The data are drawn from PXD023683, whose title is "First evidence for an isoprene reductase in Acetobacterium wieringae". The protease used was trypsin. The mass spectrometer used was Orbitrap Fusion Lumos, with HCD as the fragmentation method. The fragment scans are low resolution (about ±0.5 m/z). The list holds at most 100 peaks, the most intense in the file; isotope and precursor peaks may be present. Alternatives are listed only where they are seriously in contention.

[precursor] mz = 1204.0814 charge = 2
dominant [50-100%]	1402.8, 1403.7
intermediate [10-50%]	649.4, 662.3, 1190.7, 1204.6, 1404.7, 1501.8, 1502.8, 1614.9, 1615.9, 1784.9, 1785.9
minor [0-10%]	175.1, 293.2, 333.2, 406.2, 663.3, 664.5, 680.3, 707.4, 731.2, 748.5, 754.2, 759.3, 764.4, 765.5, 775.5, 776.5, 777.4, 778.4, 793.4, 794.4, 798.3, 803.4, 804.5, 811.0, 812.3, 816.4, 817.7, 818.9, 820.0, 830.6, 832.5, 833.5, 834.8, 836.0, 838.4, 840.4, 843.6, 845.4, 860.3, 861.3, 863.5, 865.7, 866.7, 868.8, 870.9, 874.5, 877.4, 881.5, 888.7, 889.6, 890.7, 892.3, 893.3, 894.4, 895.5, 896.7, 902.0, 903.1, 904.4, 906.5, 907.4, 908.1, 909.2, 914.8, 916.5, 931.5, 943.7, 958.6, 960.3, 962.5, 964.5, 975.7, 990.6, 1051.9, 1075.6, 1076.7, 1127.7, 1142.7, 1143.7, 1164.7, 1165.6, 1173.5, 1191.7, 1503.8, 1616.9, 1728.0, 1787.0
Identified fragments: 175.1 is y1, 293.2 is b2, 406.2 is b3-H2O, 649.4 is y5, 662.3 is b6-H2O, 680.3 is b6, 764.4 is y6, 775.5 is b7-H2O, 793.4 is b7, 794.4 is b7 isotope, 845.4 is y7-H2O, 863.5 is y7, 906.5 is b8, 962.5 is y8, 1075.6 is y9, 1076.7 is y9 isotope, 1173.5 is y10-NH3, 1190.7 is y10, 1191.7 is y10 isotope, 1402.8 is y12, 1403.7 is y12 isotope, 1501.8 is y13, 1502.8 is y13 isotope, 1614.9 is y14, 1615.9 is y14 isotope, 1728.0 is y15, 1784.9 is y16, 1785.9 is y16 isotope
Candidates, best first:
- EYMAQGLLVPDDLVVDMVEDR (confident, 99%)
Theoretical neutral mass: 2406.1447 Da | Mass error: +1.5 ppm | Share of listed intensity explained: 51% | Bond coverage: 13 of 20 | Order not shown by the fragments: E1-Y2, M3-Q5, P10-D11, M17-D20